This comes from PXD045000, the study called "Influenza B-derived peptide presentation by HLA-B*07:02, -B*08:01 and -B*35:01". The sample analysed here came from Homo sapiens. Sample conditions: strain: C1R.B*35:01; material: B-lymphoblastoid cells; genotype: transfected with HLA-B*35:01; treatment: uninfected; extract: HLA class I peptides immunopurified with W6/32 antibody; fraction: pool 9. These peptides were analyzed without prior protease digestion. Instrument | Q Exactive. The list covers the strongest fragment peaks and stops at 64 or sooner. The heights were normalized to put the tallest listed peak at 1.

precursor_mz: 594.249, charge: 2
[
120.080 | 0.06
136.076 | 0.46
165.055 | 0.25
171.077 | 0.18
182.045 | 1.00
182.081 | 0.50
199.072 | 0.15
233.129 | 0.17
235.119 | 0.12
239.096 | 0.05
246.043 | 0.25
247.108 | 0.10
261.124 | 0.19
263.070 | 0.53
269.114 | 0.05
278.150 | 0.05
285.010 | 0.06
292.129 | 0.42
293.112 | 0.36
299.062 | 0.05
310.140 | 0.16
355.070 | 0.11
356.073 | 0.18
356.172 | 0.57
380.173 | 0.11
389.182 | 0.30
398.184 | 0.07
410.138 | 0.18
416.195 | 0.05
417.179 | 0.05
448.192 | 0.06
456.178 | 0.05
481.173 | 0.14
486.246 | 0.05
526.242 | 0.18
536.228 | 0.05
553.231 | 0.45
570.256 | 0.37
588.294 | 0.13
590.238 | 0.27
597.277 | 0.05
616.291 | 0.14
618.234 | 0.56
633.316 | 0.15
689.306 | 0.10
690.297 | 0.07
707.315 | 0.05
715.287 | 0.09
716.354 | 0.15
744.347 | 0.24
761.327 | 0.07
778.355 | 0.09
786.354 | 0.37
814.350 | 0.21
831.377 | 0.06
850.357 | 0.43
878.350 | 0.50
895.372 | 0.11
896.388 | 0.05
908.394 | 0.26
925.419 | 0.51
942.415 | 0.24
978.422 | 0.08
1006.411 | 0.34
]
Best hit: DM[Oxidation]FAHPYQY (near certain, 99%)
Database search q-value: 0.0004; Protein's organism: Homo sapiens; Observed mass: 1186.483 Da; Residues whose order the peaks leave open: D1-M2
Peak annotations:
ion	m/z
imm F	120.080
imm Y	136.076
y1	182.081
b2-CH4SO	199.072
int(PY-CO)	233.129
int(HP)	235.119
int(PY)	261.124
b2	263.070
y2-H2O	292.129
y2-NH3	293.112
y2	310.140
int(FAH)	356.172
int(PYQ)	389.182
int(HPY)	398.184
b3	410.138
b4-CH4SO	417.179
y3-NH3	456.178
b4	481.173
int(HPYQ)	526.242
y4-NH3	553.231
y4	570.256
a5	590.238
b5	618.234
y5	707.315
b6	715.287
y6-NH3	761.327
y6	778.355
b7-CH4SO	814.350
a7	850.357
b7	878.350
y7-NH3	908.394
y7	925.419
b8-CH4SO	942.415
b8	1006.411